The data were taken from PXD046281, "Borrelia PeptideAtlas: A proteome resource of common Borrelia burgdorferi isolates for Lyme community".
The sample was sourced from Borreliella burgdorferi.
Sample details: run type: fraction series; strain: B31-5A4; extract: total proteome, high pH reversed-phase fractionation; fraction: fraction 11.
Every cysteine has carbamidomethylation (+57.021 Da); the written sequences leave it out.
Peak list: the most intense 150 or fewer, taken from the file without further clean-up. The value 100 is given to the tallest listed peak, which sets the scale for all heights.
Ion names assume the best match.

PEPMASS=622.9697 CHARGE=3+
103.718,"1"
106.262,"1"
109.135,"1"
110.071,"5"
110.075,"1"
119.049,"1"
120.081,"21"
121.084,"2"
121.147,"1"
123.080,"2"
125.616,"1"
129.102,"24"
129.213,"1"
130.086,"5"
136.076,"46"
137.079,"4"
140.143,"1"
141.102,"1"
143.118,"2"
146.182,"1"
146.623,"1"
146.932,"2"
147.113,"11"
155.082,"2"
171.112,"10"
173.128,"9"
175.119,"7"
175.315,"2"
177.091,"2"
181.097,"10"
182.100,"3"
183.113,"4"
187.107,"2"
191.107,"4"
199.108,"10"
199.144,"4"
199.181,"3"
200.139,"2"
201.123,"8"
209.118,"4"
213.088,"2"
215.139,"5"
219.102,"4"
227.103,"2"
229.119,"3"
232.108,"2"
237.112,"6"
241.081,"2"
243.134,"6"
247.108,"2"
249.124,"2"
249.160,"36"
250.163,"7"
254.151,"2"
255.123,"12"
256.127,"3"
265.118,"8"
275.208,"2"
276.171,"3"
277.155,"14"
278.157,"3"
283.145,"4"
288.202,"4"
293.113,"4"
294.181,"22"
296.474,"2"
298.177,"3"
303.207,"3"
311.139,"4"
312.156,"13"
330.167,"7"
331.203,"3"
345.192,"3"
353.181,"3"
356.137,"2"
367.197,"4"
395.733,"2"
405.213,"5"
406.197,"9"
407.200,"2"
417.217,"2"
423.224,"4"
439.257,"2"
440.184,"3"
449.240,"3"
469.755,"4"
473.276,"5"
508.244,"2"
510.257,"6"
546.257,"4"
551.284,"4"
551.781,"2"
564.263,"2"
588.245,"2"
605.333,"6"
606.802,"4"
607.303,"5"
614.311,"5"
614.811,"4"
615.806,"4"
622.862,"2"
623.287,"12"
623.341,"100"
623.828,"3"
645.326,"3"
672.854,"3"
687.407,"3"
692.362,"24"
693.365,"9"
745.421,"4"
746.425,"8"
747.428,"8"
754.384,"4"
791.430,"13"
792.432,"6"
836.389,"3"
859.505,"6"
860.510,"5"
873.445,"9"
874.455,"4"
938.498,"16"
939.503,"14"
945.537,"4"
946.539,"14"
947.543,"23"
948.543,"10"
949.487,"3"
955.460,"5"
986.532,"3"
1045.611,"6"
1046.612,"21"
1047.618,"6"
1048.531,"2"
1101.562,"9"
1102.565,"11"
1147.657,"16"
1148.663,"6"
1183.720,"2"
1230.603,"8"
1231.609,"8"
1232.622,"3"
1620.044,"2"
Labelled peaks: no assignments
Peptide: unassigned